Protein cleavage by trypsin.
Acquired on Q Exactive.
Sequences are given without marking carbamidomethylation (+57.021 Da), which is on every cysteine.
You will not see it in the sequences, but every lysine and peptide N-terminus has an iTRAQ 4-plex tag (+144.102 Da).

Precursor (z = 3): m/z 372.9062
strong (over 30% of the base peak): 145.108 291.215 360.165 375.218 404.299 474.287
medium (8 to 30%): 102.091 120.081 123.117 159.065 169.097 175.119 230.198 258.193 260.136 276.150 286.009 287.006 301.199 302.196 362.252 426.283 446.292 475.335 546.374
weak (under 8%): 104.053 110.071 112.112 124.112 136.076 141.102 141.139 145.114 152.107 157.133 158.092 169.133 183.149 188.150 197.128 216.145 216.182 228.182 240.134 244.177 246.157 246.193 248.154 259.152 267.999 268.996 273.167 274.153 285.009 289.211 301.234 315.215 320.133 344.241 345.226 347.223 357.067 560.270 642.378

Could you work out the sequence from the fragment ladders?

The neutral mass is 1115.697 Da for the 3+ precursor at m/z 372.9062.

In the y series, reading runs from the C-terminus and begins at water plus a proton (19.018):
y1 291.215: +272.197 = K(+144.10)
y2 404.299: +113.084 = L/I
y3 475.335: +71.036 = A
y4 546.374: +71.039 = A
Spacing between the final y ion and MH+: 570.33 = a stretch of undetermined residues

b fragments, read from the N-terminus, starting with one proton (1.007):
b1 276.150: +275.143 = M with the terminal +144.10
b2 375.218: +99.068 = V
b3 474.287: +99.069 = V
b5 642.378: +168.091 = a gap consistent with A + P
What is left from the last b ion to MH+ less water: 456.32 = a stretch of undetermined residues

Between the cleavages of b 474.287 and y 546.374, by the precursor mass: 97.05 = P

With a calculated mass of 1115.698 Da, MVVPAALK is the matched peptide. Caveat: nothing in these steps tells L from I.

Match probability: 99%
Peak assignments:
Imm-M	104.053
internal PA-CO	141.102
cleaved tag	145.108
internal PA	169.097
internal VP-CO	169.133
internal VP	197.128
internal PAA	240.134
a_1	248.154
b_1	276.150
y_1	291.215
a_2	347.223
b_2	375.218
y_2	404.299
a_3	446.292
b_3	474.287
y_3	475.335
y_4	546.374
b_5	642.378